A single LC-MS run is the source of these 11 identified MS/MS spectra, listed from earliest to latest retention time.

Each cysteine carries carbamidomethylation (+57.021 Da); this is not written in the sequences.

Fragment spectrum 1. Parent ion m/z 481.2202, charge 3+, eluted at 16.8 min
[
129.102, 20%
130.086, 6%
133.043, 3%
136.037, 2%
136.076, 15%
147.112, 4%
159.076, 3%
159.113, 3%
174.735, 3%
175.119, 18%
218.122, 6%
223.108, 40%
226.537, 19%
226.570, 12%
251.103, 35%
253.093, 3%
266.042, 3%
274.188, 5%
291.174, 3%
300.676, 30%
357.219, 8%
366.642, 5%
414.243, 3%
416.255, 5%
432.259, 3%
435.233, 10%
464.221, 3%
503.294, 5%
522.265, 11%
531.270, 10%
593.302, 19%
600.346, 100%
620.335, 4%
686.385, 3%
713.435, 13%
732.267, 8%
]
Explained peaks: immonium Y (136.076) | y1+ (175.119) | y3++ (218.122) | b2+ (253.093) | b7-H2O++ (366.642) | y3+ (435.233) | y4+ (522.265) | y5+ (593.302) | b7-H2O+ (732.267)
ID: DHHDTGSVASPYR (0.90)

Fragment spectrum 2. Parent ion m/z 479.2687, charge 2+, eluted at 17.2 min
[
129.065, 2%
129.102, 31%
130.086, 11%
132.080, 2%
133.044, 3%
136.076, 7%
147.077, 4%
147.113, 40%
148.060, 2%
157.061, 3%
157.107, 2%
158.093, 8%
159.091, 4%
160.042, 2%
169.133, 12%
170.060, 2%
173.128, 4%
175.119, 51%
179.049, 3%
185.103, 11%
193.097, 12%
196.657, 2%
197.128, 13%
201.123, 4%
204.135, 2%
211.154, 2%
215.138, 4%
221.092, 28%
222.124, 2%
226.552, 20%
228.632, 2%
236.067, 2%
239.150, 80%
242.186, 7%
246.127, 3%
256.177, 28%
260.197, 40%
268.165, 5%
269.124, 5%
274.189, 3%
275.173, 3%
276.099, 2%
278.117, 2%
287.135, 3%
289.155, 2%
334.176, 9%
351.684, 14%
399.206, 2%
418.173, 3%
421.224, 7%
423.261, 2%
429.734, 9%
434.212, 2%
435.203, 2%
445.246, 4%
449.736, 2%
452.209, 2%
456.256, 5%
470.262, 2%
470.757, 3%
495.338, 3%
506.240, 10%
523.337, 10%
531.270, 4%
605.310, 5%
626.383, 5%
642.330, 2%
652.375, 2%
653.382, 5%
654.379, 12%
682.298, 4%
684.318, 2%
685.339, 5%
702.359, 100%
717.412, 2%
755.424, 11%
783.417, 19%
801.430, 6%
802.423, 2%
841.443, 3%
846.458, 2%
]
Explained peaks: y1-H2O+ (157.107) | y1-NH3+ (158.093) | int(PV-CO) (169.133) | y1+ (175.119) | int(PV) (197.128) | b2-NH3+ (239.150) | b2+ (256.177) | int(PVA) (268.165) | y2-NH3+ (287.135) | y6++ (351.684) | int(PVAM) (399.206) | y3-NH3+ (418.173) | y7-NH3++ (421.224) | y7++ (429.734) | y3+ (435.203) | p-H2O++ (470.262) | p-NH3++ (470.757) | a5+ (495.338) | y4+ (506.240) | b5+ (523.337) | y5+ (605.310) | a6+ (626.383) | b6+ (654.379) | y6-NH3+ (685.339) | y6+ (702.359) | a7+ (755.424) | b7+ (783.417) | y7-NH3+ (841.443)
ID: VRPVAMER (0.99)

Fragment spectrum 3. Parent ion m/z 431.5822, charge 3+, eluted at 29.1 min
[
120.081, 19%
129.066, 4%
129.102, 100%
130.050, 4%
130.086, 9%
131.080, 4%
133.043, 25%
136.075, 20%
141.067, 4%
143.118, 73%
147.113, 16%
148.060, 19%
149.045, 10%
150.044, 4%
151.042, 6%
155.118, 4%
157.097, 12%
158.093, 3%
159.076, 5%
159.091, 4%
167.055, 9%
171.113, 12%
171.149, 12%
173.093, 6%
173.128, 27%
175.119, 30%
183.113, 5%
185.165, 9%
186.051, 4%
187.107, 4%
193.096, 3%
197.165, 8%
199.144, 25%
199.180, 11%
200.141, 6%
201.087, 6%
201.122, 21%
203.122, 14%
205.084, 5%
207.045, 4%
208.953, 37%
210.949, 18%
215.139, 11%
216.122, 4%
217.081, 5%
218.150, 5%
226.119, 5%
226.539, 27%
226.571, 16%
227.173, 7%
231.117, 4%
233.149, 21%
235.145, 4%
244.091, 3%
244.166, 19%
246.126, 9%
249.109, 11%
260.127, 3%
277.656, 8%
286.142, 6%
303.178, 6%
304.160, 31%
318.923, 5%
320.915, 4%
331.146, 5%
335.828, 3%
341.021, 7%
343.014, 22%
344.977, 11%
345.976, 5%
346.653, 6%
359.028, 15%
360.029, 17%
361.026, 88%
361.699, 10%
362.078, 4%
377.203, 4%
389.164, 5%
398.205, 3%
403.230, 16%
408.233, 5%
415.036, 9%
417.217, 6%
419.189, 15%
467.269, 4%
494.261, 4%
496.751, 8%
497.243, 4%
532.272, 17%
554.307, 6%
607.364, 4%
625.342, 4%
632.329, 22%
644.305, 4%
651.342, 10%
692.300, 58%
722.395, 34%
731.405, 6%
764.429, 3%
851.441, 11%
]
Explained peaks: y1-NH3+ (158.093) | y1+ (175.119) | y4++ (277.656) | y2+ (304.160) | y6++ (361.699) | y7-H2O++ (417.217) | y4+ (554.307) | y5+ (625.342) | y6+ (722.395) | y7+ (851.441)
ID: KISIEPAHLER (0.90)

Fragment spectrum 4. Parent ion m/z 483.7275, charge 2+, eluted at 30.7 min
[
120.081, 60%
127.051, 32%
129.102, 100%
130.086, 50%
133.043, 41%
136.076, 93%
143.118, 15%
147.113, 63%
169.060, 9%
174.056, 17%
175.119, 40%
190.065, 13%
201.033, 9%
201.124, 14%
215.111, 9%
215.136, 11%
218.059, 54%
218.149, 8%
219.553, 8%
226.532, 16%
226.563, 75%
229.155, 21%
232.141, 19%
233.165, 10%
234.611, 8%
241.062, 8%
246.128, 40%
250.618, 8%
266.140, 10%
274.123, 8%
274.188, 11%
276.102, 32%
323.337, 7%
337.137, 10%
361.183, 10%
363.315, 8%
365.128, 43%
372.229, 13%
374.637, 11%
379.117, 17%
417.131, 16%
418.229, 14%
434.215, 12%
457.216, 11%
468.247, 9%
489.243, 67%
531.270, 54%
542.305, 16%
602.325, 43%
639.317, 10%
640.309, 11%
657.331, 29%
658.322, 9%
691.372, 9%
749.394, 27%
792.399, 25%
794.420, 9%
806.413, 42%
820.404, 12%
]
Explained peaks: immonium F (120.081) | a1+ (133.043) | y1+ (175.119) | a2+ (190.065) | y2-NH3+ (215.111) | b2+ (218.059) | y2+ (232.141) | y3+ (361.183) | b3+ (365.128) | y4+ (489.243) | y5+ (602.325) | y6+ (749.394) | y7+ (806.413)
ID: CGFIQEGR (0.99)

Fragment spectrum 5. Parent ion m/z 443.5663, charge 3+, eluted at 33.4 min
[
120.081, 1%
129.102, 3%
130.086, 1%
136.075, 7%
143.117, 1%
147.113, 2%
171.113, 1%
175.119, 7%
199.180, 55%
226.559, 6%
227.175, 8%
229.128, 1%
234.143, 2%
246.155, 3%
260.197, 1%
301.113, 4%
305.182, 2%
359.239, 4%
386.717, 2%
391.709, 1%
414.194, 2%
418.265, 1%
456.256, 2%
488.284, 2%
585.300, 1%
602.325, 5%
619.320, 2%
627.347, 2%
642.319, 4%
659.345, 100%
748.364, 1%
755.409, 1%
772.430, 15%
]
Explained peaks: b2-NH3++ (120.081) | y1-H2O+ (129.102) | y1-NH3+ (130.086) | immonium Y (136.075) | y1+ (147.113) | y2+ (234.143) | y3+ (305.182) | y4+ (418.265) | b4+ (456.256) | b5+ (619.320) | b6+ (748.364)
ID: VREAYEYIASK (0.90)
Apparently also in the isolation window: LIGNEIAR, charge 2, m/z 443.26; its peaks: y1+ (175.119) | b2+ (227.175) | y2+ (246.155) | y3+ (359.239) | y4+ (488.284) | y5+ (602.325) | y6+ (659.345) | y7+ (772.430)

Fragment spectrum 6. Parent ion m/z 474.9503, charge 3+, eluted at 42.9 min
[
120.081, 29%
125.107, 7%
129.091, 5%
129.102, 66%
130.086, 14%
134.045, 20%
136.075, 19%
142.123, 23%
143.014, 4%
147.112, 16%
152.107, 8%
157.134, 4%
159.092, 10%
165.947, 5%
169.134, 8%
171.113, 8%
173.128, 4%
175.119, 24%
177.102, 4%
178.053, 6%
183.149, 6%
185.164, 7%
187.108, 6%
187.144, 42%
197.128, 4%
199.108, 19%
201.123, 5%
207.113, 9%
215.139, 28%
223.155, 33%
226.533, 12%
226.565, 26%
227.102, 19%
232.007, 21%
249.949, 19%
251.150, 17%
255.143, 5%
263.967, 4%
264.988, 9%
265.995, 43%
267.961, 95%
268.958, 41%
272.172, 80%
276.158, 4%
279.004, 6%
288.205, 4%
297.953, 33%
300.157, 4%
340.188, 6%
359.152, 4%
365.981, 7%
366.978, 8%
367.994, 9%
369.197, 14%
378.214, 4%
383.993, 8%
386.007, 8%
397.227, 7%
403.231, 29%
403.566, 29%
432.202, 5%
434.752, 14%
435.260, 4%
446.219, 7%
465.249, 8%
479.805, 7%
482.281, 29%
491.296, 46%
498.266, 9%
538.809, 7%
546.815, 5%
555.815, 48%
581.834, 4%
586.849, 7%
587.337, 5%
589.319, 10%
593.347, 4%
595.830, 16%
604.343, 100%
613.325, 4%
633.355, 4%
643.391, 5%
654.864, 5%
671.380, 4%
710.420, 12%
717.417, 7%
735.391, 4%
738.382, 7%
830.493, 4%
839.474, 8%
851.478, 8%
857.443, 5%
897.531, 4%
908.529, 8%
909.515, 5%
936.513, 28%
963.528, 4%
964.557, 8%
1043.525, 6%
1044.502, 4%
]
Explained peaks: y1-H2O+ (129.102) | y1-NH3+ (130.086) | y1+ (147.112) | a2+ (223.155) | b2+ (251.150) | y2+ (276.158) | b4+ (465.249) | y8++ (479.805) | b8++ (482.281) | y10++ (586.849) | y5+ (589.319) | b5+ (593.347) | y11++ (643.391) | y6+ (717.417) | y7+ (830.493)
ID: HIVDKLKELAEK (0.90)

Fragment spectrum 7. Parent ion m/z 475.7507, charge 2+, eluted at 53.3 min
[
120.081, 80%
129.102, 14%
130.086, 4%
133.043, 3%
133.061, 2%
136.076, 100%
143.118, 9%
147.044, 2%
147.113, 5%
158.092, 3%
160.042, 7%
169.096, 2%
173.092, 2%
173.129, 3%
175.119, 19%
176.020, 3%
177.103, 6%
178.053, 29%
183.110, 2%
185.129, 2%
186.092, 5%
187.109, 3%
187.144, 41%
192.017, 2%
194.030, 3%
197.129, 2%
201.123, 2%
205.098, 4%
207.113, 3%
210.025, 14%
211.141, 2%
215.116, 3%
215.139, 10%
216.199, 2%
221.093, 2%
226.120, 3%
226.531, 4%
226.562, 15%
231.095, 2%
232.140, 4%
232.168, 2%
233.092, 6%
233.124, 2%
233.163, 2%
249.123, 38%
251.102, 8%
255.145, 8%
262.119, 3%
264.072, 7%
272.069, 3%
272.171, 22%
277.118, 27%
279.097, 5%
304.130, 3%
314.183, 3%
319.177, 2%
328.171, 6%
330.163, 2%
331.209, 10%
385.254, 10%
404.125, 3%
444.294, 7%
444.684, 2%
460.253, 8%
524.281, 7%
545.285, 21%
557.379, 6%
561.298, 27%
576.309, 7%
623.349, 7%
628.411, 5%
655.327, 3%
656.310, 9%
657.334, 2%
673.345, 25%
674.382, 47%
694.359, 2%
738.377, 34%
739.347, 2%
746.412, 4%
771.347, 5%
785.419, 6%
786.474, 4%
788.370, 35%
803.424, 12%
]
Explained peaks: immonium F (120.081) | y1-NH3+ (158.092) | y1+ (175.119) | y2-NH3+ (215.116) | y2+ (232.140) | a2+ (249.123) | b2+ (277.118) | y3-NH3+ (314.183) | int(TEV) (330.163) | y3+ (331.209) | y4+ (460.253) | y5+ (561.298) | y6+ (674.382) | y7-H2O+ (785.419) | y7+ (803.424)
ID: FELTEVGR (0.99)

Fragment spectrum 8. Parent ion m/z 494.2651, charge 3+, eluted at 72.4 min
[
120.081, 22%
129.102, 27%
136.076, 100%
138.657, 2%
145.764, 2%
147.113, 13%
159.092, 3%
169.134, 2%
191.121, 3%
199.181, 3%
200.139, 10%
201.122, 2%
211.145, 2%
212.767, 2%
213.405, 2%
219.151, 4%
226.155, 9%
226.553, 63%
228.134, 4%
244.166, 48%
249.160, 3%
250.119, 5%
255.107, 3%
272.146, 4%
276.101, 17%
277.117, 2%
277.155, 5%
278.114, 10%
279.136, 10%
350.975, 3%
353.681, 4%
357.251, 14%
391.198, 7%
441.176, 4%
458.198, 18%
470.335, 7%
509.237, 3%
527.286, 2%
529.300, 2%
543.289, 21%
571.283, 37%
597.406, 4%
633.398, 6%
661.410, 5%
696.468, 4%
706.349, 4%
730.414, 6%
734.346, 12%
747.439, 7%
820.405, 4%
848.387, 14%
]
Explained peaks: y1-H2O+ (129.102) | immonium Y (136.076) | y1+ (147.113) | int(LP) (211.145) | y2-H2O+ (226.155) | y2+ (244.166) | int(LY-CO) (249.160) | int(YN-CO) (250.119) | b2-NH3+ (255.107) | int(LY) (277.155) | int(YN) (278.114) | y3+ (357.251) | int(LYN) (391.198) | b4-NH3+ (441.176) | b4+ (458.198) | y4+ (470.335) | a5+ (543.289) | b5+ (571.283) | y5+ (633.398) | a6+ (706.349) | y6-NH3+ (730.414) | b6+ (734.346) | y6+ (747.439) | b7+ (848.387)
ID: DREGLYNYLLPK (0.99)

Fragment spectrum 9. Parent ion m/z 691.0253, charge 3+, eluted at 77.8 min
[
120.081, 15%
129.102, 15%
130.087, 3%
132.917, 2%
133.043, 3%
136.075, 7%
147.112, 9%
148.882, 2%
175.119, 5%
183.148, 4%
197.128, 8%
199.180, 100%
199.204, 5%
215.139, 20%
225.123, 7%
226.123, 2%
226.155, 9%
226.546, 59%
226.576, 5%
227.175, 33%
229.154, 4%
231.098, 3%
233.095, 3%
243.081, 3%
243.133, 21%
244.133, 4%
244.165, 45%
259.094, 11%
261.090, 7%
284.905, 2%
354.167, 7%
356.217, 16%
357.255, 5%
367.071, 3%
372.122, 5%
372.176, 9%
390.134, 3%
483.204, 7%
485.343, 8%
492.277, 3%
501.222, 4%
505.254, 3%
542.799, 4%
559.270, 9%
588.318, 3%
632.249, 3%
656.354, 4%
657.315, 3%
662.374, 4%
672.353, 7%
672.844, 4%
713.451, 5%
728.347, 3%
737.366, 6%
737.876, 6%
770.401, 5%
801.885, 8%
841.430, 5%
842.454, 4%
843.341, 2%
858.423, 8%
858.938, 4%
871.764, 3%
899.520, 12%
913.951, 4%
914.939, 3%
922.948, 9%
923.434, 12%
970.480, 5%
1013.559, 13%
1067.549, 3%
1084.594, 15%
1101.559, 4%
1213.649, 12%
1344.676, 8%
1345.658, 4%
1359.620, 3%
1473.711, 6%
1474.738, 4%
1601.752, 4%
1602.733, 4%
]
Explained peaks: y1-H2O+ (129.102) | y1-NH3+ (130.087) | y1+ (147.112) | a2+ (199.180) | int(IE-CO) (215.139) | int(IE-H2O) (225.123) | y2-H2O+ (226.155) | b2+ (227.175) | int(EE-CO) (231.098) | int(EM-CO) (233.095) | int(EM-H2O) (243.081) | int(IE) (243.133) | y2+ (244.165) | int(EE) (259.094) | int(EM) (261.090) | int(ELE-H2O) (354.167) | b3+ (356.217) | int(EEM-H2O) (372.122) | int(ELE) (372.176) | int(EEM) (390.134) | y4+ (485.343) | y10++ (542.799) | y12++ (672.844) | y6+ (713.451) | y13++ (737.366) | y14++ (801.885) | b7+ (858.423) | y8+ (899.520) | y16-H2O++ (913.951) | y16++ (922.948) | y17-H2O++ (970.480) | y9+ (1013.559) | y10+ (1084.594) | y11+ (1213.649) | y12+ (1344.676) | y13+ (1473.711)
ID: LIELEEMEANGELDKLPK (0.99)

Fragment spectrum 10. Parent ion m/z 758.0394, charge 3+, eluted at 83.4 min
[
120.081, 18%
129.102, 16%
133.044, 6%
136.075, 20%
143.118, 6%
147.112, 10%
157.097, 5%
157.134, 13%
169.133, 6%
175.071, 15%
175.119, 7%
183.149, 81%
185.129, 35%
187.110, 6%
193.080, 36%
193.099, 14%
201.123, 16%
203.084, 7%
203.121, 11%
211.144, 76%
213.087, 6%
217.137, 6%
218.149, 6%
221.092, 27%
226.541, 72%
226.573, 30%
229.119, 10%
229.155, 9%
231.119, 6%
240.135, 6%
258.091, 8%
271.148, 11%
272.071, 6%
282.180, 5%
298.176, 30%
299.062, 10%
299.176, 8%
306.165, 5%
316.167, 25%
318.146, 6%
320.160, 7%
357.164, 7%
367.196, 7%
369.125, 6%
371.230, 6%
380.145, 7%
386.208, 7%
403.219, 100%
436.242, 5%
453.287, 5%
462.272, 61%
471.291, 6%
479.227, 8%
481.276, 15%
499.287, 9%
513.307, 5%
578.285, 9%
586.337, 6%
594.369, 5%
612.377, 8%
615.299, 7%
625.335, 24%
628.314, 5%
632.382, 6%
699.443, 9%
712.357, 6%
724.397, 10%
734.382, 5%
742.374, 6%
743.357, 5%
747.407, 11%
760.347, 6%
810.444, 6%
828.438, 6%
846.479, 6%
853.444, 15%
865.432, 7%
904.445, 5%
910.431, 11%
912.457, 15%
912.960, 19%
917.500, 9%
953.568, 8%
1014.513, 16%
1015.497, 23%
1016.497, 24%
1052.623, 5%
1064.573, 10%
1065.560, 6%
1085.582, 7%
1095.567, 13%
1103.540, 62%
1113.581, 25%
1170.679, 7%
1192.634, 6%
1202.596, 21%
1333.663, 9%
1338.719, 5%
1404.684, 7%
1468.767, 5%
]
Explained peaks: immonium F (120.081) | y1-H2O+ (129.102) | immonium C(cam) (133.044) | immonium Y (136.075) | y1+ (147.112) | a2+ (193.099) | b2-H2O+ (203.084) | b2+ (221.092) | b3+ (320.160) | y12++ (734.382) | y6+ (747.407) | y7+ (846.479) | y15++ (912.457) | y15++ iso1 (912.960) | y8+ (917.500) | y9+ (1064.573) | y10+ (1192.634)
ID: GYVEPCVFQQFAVDSIREK (0.90)

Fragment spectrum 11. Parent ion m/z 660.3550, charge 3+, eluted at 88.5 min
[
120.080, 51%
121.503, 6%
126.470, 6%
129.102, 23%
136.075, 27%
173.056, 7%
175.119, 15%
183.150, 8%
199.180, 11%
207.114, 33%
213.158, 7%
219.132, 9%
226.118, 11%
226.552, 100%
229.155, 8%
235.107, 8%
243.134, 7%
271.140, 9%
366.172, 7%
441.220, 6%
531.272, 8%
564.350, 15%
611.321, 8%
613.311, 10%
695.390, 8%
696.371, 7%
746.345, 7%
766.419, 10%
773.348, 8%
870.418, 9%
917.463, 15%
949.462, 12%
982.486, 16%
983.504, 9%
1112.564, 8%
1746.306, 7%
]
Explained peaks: immonium Y (136.075) | y1+ (175.119) | y4+ (564.350) | y5+ (695.390) | y6+ (766.419) | y16-NH3++ (917.463) | y8+ (982.486) | b10+ (1112.564)
ID: KVLEELGVEDTAMYLLR (0.90)

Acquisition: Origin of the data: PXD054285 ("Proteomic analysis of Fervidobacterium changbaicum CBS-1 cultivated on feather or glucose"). Species: Fervidobacterium changbaicum. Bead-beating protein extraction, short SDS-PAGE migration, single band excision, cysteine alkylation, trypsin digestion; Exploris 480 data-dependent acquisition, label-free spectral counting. Sample details: strain: CBS-1; genome: CP026721. Proteolytic enzyme: trypsin. Instrument used: Orbitrap Exploris 480.